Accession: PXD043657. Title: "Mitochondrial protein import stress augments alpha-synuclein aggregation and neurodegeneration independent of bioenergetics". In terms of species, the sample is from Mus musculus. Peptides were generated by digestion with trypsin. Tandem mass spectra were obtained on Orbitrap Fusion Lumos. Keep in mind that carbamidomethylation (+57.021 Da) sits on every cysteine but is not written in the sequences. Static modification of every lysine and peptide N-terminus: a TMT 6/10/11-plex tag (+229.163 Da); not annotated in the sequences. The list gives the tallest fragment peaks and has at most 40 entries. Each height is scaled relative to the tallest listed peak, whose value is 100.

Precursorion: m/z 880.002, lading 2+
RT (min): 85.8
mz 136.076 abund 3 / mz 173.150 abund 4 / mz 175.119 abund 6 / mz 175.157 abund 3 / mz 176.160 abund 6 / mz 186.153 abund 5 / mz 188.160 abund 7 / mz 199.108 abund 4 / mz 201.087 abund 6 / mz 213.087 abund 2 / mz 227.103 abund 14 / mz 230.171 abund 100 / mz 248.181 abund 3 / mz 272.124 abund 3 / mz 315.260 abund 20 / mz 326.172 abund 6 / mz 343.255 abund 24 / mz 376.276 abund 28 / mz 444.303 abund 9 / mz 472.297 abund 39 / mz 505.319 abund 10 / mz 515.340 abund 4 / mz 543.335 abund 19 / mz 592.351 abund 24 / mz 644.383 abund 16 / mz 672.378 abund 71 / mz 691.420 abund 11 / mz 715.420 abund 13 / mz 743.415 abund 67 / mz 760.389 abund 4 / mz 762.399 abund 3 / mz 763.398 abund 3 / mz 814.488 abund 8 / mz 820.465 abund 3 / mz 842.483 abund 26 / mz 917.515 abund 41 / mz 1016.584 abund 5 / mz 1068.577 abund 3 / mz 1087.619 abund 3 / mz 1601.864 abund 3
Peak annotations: y1 at 376.276, y2 at 505.319, y3 at 592.351, y4 at 691.420, y5 at 820.465, y6 at 917.515, y7 at 1016.584, y8 at 1087.619, b1 at 343.255, b2 at 472.297, b3 at 543.335, b4 at 672.378, b5 at 743.415, b6 at 842.483, b8 at 1068.577, a1 at 315.260, a2 at 444.303, a3 at 515.340, a4 at 644.383, a5 at 715.420, a6 at 814.488, internal PE-CO at 199.108, internal EA at 201.087, internal PE at 227.103, internal AEA at 272.124, internal VPE at 326.172, tag ion at 230.171
Best candidate: LEAEAVPEVSEK
Estimated confidence: very strong, 99%
Chemical formula: C72[13C]8H133N15[15N]2O26; Protein match: Glutaredoxin-3 (Glrx3, Q9CQM9); Protein positions: 70-81; Organism: Mus musculus